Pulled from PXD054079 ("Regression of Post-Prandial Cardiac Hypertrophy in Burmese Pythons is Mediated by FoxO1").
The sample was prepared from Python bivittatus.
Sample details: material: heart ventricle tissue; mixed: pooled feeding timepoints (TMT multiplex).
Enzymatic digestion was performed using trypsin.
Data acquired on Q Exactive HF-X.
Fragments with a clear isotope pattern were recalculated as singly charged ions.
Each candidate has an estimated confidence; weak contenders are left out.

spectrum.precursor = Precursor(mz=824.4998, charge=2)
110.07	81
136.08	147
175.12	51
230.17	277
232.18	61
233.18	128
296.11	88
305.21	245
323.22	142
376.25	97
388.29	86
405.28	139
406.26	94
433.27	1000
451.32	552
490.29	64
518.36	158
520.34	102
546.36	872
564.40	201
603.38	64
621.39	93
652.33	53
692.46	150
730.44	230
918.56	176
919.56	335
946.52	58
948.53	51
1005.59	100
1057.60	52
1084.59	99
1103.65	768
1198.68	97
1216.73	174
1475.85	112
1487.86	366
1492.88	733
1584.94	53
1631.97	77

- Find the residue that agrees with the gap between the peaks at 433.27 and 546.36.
  The distance between the peaks is 113.09, which fits the residue mass of leucine or isoleucine (L/I), 113.08.

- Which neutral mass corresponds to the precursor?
  Neutral mass: 1646.985 Da; formula: (m/z − 1.00728) × 2.

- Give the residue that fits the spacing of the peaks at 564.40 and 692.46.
  Subtraction gives 128.06, which matches the residue mass of glutamine (Q) (128.06).

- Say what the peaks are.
  305.21 = tag ion | 405.28 = a1 | 433.27 = b1 | 451.32 = y1 | 518.36 = a2 | 546.36 = b2 | 564.40 = y2 | 652.33 = internal PSPEQL | 692.46 = y3 | 730.44 = b4 | 918.56 = y5 | 1005.59 = y6 | 1084.59 = b7

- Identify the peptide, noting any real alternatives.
  [+304.2071]-QLPSPEQLK[+304.2071] (99%)